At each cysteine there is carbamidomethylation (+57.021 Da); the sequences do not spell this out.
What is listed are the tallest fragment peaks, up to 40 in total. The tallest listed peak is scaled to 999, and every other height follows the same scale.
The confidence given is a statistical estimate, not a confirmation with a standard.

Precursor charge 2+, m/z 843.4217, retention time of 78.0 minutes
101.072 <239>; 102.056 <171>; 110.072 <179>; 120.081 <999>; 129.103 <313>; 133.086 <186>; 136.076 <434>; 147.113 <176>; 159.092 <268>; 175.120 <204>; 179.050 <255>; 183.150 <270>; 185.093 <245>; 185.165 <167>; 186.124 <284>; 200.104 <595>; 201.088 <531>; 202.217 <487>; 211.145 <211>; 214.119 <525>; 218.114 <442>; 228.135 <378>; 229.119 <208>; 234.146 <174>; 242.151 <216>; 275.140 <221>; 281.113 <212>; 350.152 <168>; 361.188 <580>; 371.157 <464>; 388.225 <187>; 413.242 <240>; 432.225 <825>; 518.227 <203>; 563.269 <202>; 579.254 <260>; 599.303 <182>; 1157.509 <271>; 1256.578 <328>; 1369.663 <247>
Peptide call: NDVVQHYWDVLVQA - 75%; else another sequence or form - 25%
Measured neutral mass: 1684.829 Da
Peaks accounted for: imm Q at 101.072, imm H at 110.072, imm Y at 136.076, imm W at 159.092, y2-H2O+ at 200.104, y2-NH3+ at 201.088, y2+ at 218.114, y4-NH3+ at 413.242, b9++ at 579.254, b9+ at 1157.509, b10+ at 1256.578, b11+ at 1369.663

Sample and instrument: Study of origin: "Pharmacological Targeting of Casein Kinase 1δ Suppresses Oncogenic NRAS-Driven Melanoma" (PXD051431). The origin of the sample is Homo sapiens. Sample conditions: strain: SK-MEL-103; material: cells; treatment: bait: FLAG-S-NRAS Q61R; extract: tandem affinity purification (anti-FLAG then S-protein). Peptides were generated by digestion with trypsin. Recorded with HCD fragmentation (instrument: Q Exactive).